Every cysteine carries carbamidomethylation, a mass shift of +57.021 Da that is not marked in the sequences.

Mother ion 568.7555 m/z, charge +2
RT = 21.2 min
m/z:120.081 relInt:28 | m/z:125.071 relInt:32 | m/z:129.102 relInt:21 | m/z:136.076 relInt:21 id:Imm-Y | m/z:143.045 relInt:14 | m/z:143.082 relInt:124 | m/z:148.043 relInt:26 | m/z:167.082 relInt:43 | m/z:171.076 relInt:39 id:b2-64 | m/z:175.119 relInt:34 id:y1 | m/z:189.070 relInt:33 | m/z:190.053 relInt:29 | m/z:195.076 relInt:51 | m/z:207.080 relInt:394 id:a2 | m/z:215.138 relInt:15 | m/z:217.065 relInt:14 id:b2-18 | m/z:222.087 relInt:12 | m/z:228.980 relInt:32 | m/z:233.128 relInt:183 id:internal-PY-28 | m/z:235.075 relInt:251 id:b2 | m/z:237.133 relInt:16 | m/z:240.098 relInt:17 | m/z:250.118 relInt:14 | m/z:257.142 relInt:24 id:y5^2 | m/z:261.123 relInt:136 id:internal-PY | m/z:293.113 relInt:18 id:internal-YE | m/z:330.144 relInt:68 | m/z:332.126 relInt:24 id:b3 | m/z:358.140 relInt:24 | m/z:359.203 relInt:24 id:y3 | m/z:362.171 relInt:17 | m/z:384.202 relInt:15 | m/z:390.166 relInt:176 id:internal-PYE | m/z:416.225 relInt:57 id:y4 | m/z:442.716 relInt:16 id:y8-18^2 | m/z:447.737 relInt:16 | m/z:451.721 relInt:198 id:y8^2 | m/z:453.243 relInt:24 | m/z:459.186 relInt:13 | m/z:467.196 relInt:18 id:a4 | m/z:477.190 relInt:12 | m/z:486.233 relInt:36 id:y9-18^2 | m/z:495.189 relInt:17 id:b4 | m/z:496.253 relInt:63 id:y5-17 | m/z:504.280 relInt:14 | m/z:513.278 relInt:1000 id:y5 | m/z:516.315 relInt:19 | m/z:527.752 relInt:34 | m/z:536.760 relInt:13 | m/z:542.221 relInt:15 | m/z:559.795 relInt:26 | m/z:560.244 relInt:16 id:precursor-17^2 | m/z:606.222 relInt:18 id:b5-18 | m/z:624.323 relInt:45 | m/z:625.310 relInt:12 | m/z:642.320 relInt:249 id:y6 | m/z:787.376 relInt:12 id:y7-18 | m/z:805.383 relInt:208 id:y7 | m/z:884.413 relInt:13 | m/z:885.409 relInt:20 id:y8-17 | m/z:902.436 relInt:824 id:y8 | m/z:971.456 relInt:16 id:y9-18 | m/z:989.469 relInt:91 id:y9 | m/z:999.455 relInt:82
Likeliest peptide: M(+15.99)SPYEPGPSR
Confidence: 0.99
Explained intensity: 81%; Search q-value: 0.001; Neutral mass: 1135.496 Da; Cleavage: one end was not made by the enzyme; Stretches of unproven order: P8-S9

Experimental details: Sample conditions: organism: Metallosphaera javensis; material: whole cells; treatment: none (host monoculture). Digested with trypsin. Fragmentation by HCD; spectra measured on Orbitrap Exploris 480.